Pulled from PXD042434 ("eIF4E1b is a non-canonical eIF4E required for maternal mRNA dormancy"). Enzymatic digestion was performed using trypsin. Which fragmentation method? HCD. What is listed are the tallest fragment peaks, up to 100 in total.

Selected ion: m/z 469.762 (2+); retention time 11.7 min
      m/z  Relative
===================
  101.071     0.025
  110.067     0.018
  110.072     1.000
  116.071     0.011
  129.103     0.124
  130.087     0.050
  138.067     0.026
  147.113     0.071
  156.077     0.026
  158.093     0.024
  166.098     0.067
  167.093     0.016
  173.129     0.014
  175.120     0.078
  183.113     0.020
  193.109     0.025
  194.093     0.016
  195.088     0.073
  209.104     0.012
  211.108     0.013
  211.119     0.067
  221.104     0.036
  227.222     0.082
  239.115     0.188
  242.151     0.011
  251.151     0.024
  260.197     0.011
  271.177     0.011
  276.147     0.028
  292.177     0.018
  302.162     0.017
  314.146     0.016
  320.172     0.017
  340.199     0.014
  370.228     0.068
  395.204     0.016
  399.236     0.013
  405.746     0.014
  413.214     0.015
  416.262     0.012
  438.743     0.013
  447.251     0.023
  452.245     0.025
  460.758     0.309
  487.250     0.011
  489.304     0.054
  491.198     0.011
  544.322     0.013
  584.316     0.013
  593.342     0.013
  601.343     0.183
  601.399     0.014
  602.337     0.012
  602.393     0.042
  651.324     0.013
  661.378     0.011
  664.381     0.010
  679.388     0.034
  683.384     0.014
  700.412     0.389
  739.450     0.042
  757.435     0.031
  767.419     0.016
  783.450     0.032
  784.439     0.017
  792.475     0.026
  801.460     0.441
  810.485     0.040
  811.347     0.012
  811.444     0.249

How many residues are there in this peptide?
Peptide length = 8 residues.

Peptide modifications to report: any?
No.

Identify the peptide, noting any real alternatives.
HTVGQQIR (high)

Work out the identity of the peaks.
101.07  immonium Q
110.07  immonium H
158.09  y1-NH3
175.12  y1
211.12  a2
221.10  b2-H2O
239.12  b2
242.15  QI internal
271.18  y2-NH3
314.15  GQQ internal
320.17  b3-H2O
395.20  b4
399.24  y3-NH3
413.21  VGQQ internal
416.26  y3
460.76  precursor-H2O++
544.32  y4
584.32  y5-NH3
601.34  y5
651.32  b6
683.38  y6-NH3
700.41  y6
783.45  y7-H2O
784.44  y7-NH3
801.46  y7

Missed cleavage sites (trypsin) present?
Count: 0.

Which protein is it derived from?
F-box only protein 21 (fbxo21, A0A8N7T7V0), residues 99 to 106.

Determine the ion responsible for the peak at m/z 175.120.
The peak at m/z 175.120 belongs to y1, i.e. the last residue (R), charge 1+.